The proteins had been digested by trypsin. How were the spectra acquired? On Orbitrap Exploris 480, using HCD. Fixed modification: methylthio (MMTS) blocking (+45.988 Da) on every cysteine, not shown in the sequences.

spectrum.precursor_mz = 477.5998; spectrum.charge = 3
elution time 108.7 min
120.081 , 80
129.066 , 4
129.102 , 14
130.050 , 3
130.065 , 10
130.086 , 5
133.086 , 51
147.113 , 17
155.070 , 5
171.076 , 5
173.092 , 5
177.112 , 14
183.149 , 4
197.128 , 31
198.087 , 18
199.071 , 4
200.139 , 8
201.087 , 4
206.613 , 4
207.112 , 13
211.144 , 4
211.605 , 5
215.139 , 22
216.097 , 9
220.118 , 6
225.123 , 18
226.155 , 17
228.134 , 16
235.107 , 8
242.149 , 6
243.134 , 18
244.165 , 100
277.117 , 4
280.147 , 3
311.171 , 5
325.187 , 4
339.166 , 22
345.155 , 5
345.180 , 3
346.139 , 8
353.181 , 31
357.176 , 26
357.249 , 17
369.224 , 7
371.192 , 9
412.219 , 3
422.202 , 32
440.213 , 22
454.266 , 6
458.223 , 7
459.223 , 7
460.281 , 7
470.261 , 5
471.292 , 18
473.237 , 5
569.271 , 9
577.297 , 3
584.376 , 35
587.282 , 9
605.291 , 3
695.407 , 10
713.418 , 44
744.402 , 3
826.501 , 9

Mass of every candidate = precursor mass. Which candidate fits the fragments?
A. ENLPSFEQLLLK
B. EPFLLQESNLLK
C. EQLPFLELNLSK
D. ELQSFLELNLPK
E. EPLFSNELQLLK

Best fit: D

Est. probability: 0.99
Annotation:
120.081 → F immonium
129.102 → y1-H2O
130.086 → y1-NH3
147.113 → y1
183.149 → internal-LP-CO
198.087 → internal-QS-H2O
200.139 → internal-LN-CO
207.112 → internal-SF-CO
211.144 → internal-LP
215.139 → a2
216.097 → internal-QS
225.123 → b2-H2O
226.155 → y2-H2O
228.134 → internal-LN
235.107 → internal-SF
242.149 → internal-LQ
243.134 → b2
244.165 → y2
325.187 → internal-NLP
339.166 → internal-ELN-H2O
353.181 → b3-H2O
357.176 → internal-ELN
357.249 → y3
371.192 → b3
440.213 → b4-H2O
454.266 → y4-NH3
458.223 → b4
470.261 → internal-LELN
471.292 → y4
577.297 → a5
584.376 → y5
587.282 → b5-H2O
605.291 → b5
695.407 → y6-H2O
713.418 → y6
826.501 → y7